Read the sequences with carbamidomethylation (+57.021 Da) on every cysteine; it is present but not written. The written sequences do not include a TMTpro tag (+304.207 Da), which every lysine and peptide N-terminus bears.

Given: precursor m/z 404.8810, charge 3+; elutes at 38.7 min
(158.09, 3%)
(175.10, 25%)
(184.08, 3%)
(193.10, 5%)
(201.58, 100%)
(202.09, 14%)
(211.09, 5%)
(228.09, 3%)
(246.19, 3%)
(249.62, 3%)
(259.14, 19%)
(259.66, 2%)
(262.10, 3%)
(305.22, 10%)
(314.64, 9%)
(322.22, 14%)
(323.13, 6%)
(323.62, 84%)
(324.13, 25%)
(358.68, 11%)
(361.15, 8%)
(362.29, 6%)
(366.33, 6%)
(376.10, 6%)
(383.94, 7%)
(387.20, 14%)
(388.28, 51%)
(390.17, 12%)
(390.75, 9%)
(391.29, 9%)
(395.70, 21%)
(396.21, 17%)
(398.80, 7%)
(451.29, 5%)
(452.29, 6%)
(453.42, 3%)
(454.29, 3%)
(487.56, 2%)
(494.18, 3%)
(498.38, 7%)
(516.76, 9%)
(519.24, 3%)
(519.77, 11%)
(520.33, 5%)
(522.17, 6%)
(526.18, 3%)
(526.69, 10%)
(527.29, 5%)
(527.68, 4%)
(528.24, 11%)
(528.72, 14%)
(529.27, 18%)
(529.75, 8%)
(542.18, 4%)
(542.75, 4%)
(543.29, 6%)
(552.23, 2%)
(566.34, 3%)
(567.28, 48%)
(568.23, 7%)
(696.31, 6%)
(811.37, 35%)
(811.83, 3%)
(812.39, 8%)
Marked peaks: 175.10 [y1], 201.58 [y3++], 259.14 [y4++], 314.64 [y5-H2O++], 323.62 [y5++], 452.29 [b1], 519.77 [b6++], 567.28 [b2], 568.23 [b2 isotope], 696.31 [b3], 811.37 [b4]
Leading candidate: FDEDARR (confidence 0.98)
PTMs: only the fixed ones; Formula: C45[13C]7H82N14[15N]2O17; Monoisotopic mass: 1211.6219 Da; Error: -0.6 ppm; Explained intensity: 45%; Backbone bonds with an ion: 5 of 6; Precursor neutral mass: 1211.621 Da; Order taken from the database: A5-R6

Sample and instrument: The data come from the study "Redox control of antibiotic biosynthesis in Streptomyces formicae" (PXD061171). Biological source: Streptomyces formicae. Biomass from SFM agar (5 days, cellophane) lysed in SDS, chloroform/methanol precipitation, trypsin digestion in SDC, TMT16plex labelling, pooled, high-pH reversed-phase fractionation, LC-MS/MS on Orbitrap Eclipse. Conditions of this sample: material: whole-cell biomass; medium: SFM agar; time: 5 days growth. The digesting enzyme was trypsin. Acquired on Orbitrap Eclipse with CID. Low-resolution MS/MS; allow 0.5 m/z on fragment masses.